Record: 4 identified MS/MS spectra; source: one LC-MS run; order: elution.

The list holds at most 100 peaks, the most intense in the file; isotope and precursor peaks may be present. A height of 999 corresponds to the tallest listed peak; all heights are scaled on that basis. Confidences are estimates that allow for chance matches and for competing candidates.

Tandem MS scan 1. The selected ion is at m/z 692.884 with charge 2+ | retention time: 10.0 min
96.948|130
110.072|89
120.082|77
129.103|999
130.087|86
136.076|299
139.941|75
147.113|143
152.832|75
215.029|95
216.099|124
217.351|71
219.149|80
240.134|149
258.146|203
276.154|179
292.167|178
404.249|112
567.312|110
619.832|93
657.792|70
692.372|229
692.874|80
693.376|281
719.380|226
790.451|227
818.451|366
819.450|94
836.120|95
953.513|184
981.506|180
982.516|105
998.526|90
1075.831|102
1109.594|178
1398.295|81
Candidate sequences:
  RVATAYGVYKEK, 90%
Mods: none | Measured neutral mass: 1383.753 Da | Stretches of unproven order: R1-G7
Assignments:
m/z 129.103: y1-H2O
m/z 818.451: b8
m/z 136.076: immonium Y
m/z 790.451: a8
m/z 719.380: b7
m/z 258.146: y2-H2O
m/z 953.513: a9
m/z 981.506: b9
m/z 276.154: y2
m/z 292.167: internal YK
m/z 147.113: y1
m/z 404.249: y3
m/z 567.312: y4
m/z 982.516: b9 iso1
m/z 819.450: b8 iso1
m/z 619.832: b11²⁺
m/z 130.087: y1-NH3

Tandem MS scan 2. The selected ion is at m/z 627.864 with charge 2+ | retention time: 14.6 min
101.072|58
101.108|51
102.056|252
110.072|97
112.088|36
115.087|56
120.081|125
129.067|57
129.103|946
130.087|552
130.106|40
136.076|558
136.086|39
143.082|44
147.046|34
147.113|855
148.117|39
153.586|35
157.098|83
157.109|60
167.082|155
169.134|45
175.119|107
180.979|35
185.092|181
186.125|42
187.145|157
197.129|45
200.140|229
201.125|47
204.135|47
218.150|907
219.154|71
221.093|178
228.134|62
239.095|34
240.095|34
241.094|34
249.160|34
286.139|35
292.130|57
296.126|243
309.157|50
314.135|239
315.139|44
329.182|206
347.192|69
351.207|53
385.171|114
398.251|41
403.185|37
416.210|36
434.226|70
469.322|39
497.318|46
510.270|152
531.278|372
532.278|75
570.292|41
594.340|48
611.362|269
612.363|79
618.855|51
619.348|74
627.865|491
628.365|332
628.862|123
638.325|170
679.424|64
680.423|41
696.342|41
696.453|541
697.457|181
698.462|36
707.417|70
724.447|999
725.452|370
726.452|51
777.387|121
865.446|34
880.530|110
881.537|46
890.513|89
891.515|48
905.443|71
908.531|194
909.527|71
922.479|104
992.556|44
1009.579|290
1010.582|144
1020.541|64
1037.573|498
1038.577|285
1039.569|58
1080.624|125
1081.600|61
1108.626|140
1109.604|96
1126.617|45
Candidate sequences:
  RLQVGGLPSEAK, 99%
Mods: none | Measured neutral mass: 1253.713 Da | Stretches of unproven order: R1-Q3
Assignments:
m/z 724.447: b7
m/z 129.103: y1-H2O
m/z 218.150: y2
m/z 147.113: y1
m/z 130.087: y1-NH3
m/z 696.453: a7
m/z 1037.573: b10
m/z 627.865: prec²⁺
m/z 531.278: y5
m/z 725.452: b7 iso1
m/z 628.365: prec²⁺ iso1
m/z 1009.579: a10
m/z 1038.577: b10 iso1
m/z 611.362: b6
m/z 102.056: immonium E
m/z 296.126: internal PSE-H2O
m/z 314.135: internal PSE
m/z 200.140: y2-H2O
m/z 329.182: y3-H2O
m/z 908.531: b9
m/z 697.457: a7 iso1
m/z 185.092: internal PS
m/z 167.082: internal PS-H2O
m/z 1010.582: a10 iso1
m/z 628.862: prec²⁺ iso2
m/z 385.171: internal PSEA
m/z 880.530: a9
m/z 890.513: b9-H2O
m/z 157.098: internal VG
m/z 612.363: b6 iso1
m/z 532.278: y5 iso1
m/z 619.348: prec-NH3²⁺
m/z 909.527: b9 iso1
m/z 219.154: y2 iso1
m/z 434.226: y4
m/z 707.417: b7-NH3
m/z 347.192: y3
m/z 1020.541: b10-NH3
m/z 228.134: internal QV
m/z 1081.600: y11-NH3
m/z 101.072: immonium Q
m/z 101.108: immonium K
m/z 726.452: b7 iso2
m/z 618.855: prec-H2O²⁺
m/z 891.515: b9-H2O iso1
m/z 594.340: b6-NH3
m/z 201.125: y2-NH3
m/z 497.318: b4
m/z 881.537: a9 iso1
m/z 315.139: internal PSE iso1
m/z 398.251: b3
m/z 130.106: y1-H2O iso1
m/z 469.322: a4
m/z 148.117: y1 iso1
m/z 416.210: y4-H2O
m/z 112.088: immonium R-NH3
m/z 698.462: a7 iso2

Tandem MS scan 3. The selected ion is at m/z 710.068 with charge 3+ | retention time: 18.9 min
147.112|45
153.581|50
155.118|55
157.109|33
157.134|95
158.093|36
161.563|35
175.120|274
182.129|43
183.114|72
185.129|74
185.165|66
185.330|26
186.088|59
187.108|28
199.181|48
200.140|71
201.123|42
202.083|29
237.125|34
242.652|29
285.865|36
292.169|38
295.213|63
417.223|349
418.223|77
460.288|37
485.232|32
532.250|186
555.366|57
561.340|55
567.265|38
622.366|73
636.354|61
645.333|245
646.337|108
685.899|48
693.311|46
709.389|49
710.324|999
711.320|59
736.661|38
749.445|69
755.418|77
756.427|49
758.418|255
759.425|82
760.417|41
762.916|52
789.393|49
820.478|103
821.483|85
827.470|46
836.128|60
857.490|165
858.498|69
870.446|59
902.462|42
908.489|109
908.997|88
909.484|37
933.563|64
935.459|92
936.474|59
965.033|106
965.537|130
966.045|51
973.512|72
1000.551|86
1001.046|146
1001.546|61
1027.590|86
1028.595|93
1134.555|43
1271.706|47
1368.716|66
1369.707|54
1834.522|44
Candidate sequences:
  KAIYKRPEDGIVLIDQNR, 99%
Mods: none | Measured neutral mass: 2127.182 Da | Stretches of unproven order: Y4-K5, P7-D9, G10-I11, Q16-N17
Assignments:
m/z 417.223: y3
m/z 175.120: y1
m/z 758.418: y6
m/z 645.333: y5
m/z 532.250: y4
m/z 857.490: y7
m/z 1001.046: y17²⁺ iso1
m/z 965.537: y16²⁺ iso1
m/z 908.489: y15²⁺
m/z 646.337: y5 iso1
m/z 965.033: y16²⁺
m/z 157.134: internal AI-CO
m/z 1028.595: y9 iso1
m/z 908.997: y15²⁺ iso1
m/z 1027.590: y9
m/z 1000.551: y17²⁺
m/z 759.425: y6 iso1
m/z 418.223: y3 iso1
m/z 185.129: internal AI
m/z 183.114: b2-NH3
m/z 200.140: b2
m/z 858.498: y7 iso1
m/z 1368.716: y12
m/z 295.213: b3-H2O
m/z 636.354: b11²⁺
m/z 1001.546: y17²⁺ iso2
m/z 762.916: y13²⁺
m/z 966.045: y16²⁺ iso2
m/z 685.899: b12²⁺
m/z 1271.706: b11
m/z 182.129: b2-H2O
m/z 292.169: internal YK
m/z 158.093: y1-NH3
m/z 157.109: y1-H2O

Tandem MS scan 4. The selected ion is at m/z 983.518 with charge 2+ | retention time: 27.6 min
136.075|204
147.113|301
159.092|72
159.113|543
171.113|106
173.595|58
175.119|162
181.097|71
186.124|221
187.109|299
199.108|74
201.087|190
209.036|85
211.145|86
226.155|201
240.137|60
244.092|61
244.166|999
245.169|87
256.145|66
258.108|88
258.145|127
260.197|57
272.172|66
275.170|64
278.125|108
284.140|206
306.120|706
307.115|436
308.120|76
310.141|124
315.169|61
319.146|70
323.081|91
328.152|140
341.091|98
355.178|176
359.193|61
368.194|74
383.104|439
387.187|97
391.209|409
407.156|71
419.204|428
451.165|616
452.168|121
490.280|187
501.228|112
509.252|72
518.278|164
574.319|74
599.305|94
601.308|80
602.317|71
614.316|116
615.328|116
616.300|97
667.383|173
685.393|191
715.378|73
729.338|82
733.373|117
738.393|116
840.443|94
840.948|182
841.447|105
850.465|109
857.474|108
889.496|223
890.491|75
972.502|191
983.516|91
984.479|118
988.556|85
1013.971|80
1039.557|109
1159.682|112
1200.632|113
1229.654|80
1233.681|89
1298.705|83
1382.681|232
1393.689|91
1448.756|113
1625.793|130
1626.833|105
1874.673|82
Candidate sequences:
  [-17.0265]-QGHIVTNFHVIYGADAIK, 99%
Mods: cyclisation to pyroglutamate on the N-terminus | Measured neutral mass: 1965.021 Da | Stretches of unproven order: Q1-H3, T6-N7, F8-H9, G13-A16
Assignments:
m/z 306.120: b3
m/z 419.204: b4
m/z 391.209: a4
m/z 147.113: y1
m/z 136.075: immonium Y
m/z 490.280: a5
m/z 518.278: b5
m/z 733.373: b7
m/z 615.328: b11²⁺
m/z 1448.756: y13
m/z 850.465: y8
m/z 278.125: a3
m/z 983.516: prec²⁺
m/z 1233.681: y11
m/z 258.108: internal ADA
m/z 601.308: b6-H2O
m/z 1229.654: b11
m/z 574.319: y6
m/z 509.252: b9²⁺
m/z 407.156: internal YGAD
m/z 315.169: internal VTN
m/z 244.092: internal GAD
m/z 260.197: y2

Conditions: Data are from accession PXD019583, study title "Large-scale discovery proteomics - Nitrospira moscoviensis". The sample was taken from Nitrospira moscoviensis. Proteins were subjected to digestion with trypsin. Source instrument: Q Exactive.